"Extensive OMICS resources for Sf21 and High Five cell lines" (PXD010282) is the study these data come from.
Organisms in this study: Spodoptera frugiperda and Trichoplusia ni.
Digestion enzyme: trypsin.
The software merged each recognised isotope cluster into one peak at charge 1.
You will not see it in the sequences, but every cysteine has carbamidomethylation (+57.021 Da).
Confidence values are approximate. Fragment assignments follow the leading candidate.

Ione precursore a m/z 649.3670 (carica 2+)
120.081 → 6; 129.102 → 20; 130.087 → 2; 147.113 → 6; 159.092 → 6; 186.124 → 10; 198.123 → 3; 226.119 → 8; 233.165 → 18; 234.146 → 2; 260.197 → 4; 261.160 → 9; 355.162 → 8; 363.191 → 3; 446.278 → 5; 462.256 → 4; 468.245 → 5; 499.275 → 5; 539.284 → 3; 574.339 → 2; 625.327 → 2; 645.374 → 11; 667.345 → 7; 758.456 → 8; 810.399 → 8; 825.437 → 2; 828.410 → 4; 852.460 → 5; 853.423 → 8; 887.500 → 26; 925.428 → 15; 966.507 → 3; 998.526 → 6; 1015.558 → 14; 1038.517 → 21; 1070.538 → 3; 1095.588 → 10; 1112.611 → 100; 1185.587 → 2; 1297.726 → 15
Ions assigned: y1 +K (147.113), y2 +I (260.197), y3 +W (446.278), y4 +Q (574.339), y5 +A (645.374), y6 +I (758.456), y7 +E (887.500), y8 +Q (1015.558), y9 +P (1112.611), b2 +GK (186.124), b8 (852.460), y1-H2O (129.102), y1-NH3 (130.087), y8-NH3 (998.526), y8-H2O++ (499.275), y9-NH3 (1095.588), precursor (1297.726), internal PQ-CO (198.123), internal PQ (226.119), internal PQE (355.162), internal PQEI (468.245), internal PQEIA (539.284), internal PQEIAQ (667.345), immonium W (159.092)
Sequence: GKPQEIAQWIK
Estimated probability: 99%
Other contenders: nothing close
Calculated mass: 1296.7190 Da
Error: +0.3 ppm
Protein match: 5'-3' exoribonuclease 1 (LOC113502334, A0A7E5WHN5)
Residues the ladder does not order: G1-K2